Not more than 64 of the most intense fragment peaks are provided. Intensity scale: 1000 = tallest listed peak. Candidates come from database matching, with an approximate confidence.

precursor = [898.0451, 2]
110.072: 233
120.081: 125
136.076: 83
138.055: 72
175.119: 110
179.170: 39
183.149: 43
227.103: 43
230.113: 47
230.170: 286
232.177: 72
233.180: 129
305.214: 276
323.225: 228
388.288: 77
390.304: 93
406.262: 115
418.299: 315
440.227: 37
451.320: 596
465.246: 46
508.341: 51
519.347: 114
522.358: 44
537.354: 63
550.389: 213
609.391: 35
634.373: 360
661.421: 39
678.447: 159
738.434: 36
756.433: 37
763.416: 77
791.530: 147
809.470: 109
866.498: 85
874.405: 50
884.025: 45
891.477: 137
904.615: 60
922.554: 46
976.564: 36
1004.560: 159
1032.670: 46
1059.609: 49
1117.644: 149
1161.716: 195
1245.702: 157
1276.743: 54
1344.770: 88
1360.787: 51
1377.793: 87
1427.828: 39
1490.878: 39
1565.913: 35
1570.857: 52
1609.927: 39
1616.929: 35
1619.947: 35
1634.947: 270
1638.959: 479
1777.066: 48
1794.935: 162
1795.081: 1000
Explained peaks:
y1 +K(tmtpro): 451.32
y2 +V: 550.39
y3 +Q: 678.45
y4 +L: 791.53
y5 +L: 904.62
y6 +Q: 1032.67
y7 +E: 1161.72
y8 +N(deam): 1276.74
y9 +T: 1377.79
b1 +(tmtpro)-L: 418.30
b2 +T: 519.35
b3 +N(deam): 634.37
b4 +E: 763.42
b5 +Q: 891.48
b6 +L: 1004.56
b7 +L: 1117.64
b8 +Q: 1245.70
b9 +V: 1344.77
y3-NH3: 661.42
a1: 390.30
a6: 976.56
p: 1795.08
intact tag: 305.21
Suggested sequence: (tmtpro)-LTN(deam)EQLLQVK(tmtpro)
How sure: very high
Other candidates: none in contention
Monoisotopic mass: 1794.0748 Da | Precursor error: +0.5 ppm | Intensity explained: 55% | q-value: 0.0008 | Neutral mass: 1794.076 Da | Order not fixed by the main ion series: none

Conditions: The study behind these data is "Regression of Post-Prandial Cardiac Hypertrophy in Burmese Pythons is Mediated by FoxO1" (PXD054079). Sample: Python bivittatus. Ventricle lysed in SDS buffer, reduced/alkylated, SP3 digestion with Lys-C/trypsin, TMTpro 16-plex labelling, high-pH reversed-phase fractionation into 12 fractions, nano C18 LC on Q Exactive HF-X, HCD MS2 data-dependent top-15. Sample details: material: heart ventricle tissue; mixed: pooled feeding timepoints (TMT multiplex). Cleavage enzyme: trypsin. The mass spectrometer used for acquisition was Q Exactive HF-X. Fragment m/z values are singly charged equivalents where a charge could be assigned, and as recorded otherwise.